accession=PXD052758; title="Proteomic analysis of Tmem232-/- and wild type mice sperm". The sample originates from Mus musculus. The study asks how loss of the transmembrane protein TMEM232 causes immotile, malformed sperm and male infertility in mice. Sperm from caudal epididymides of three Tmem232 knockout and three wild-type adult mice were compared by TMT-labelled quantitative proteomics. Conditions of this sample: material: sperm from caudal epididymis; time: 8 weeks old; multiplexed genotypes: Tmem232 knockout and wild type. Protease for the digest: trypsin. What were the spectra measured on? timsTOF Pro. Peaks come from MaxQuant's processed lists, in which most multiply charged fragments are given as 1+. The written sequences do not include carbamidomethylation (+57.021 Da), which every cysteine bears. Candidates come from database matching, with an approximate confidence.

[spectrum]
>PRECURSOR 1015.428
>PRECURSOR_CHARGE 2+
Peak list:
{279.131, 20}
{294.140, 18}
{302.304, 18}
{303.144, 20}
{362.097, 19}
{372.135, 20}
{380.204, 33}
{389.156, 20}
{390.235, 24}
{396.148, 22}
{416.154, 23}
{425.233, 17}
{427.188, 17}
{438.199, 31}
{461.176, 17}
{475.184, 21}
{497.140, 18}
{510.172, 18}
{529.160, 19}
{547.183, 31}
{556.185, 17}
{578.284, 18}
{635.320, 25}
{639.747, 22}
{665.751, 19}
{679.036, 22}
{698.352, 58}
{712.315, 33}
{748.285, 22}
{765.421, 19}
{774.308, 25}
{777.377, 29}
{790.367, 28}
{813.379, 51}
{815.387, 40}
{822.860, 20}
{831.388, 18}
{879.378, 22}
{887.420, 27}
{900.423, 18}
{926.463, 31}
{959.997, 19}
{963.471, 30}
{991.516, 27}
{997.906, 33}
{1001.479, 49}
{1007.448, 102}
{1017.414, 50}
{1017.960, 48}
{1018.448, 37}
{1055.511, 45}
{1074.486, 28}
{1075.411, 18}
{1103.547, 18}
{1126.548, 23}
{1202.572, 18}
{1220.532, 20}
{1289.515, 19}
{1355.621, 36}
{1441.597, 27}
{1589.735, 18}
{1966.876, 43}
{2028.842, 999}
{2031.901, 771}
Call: EEQCQDNAELDFISGM[Oxidation]K 90%
Calculated mass: 2028.8405 Da
Matched intensity: 10%
Bond coverage: 8 of 16
Organism: Mus musculus
Order not fixed by the main ion series: E1-C4, D6-N7, F12-I13, S14-K17
Marked peaks:
y4: 438.199
y6: 698.352
y7: 813.379
y8: 926.463
y9: 1055.511
y10: 1126.548
y12: 1355.621
b4: 547.183
y9-64: 991.516